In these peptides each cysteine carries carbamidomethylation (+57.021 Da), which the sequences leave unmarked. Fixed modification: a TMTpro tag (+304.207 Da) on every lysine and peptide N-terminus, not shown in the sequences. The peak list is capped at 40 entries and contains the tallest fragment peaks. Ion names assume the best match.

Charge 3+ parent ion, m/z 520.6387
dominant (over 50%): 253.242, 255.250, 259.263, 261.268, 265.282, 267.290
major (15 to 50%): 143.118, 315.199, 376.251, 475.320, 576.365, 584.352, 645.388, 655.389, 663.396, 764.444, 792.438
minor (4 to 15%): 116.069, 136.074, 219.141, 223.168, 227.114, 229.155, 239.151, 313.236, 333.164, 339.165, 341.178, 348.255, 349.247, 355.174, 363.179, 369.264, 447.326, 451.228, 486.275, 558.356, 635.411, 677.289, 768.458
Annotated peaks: y2-NH3 = 227.114; a1 = 348.255; y3-NH3 = 355.174; b1 = 376.251; a2 = 447.326; b2 = 475.320; b3-H2O = 558.356; b3 = 576.365; y5 = 584.352; b4-H2O = 645.388; y6 = 655.389; b4 = 663.396; a5 = 764.444; y7 = 768.458; b5 = 792.438
Candidate peptides: {"AVTSEIAVLQS(-18.01)R": "fairly high"}
Chemical formula: C62[13C]7H119N17[15N]2O21
Calculated monoisotopic mass: 1558.9003 Da
Bond coverage: 7 of 11
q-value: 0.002
Protein match: Dolichyl-diphosphooligosaccharide--protein glycosyltransferase subunit 1 (Rpn1, G3HID0)
Residues: 527-538
Precursor neutral mass: 1558.894 Da
Residues the ladder does not order: V8-R12

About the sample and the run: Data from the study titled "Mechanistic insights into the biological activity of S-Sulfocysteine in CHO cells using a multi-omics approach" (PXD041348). The sample under study is from Cricetulus griseus. Recorded for this sample: run type: fraction series; strain: CHO-K1 GS; material: cells; extract: tryptic peptides, high pH reversed-phase fraction; fraction: fraction 3. The protease here was trypsin. MS instrument: timsTOF Pro.